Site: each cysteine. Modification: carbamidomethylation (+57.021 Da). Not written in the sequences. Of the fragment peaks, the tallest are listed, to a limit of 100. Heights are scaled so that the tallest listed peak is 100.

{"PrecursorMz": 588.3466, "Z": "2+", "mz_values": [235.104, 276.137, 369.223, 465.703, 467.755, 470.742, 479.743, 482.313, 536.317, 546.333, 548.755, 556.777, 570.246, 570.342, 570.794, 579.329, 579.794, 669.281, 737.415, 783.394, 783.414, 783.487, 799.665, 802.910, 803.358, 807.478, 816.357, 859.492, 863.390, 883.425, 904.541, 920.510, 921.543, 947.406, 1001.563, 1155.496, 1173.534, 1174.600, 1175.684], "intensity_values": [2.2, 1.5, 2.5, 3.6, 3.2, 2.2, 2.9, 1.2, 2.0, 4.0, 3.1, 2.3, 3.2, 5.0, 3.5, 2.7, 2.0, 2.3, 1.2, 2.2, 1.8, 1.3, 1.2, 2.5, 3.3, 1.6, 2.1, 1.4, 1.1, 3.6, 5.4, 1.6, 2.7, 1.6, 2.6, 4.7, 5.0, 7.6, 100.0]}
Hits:
* GVVHK[hydroxyisobutyryl]SLPPR - outside chance
Annotated peaks: 369.223 y(3); 482.313 y(4); 783.487 y(6); 807.478 b(7); 904.541 b(8); 1001.563 b(9)

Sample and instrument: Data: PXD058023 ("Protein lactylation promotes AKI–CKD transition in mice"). Source species: Mus musculus. Conditions of this sample: material: kidney. Peptides were generated by digestion with trypsin. Instrument | timsTOF Pro. Processing: isotope clusters collapsed and converted to charge 1; other peaks left as measured.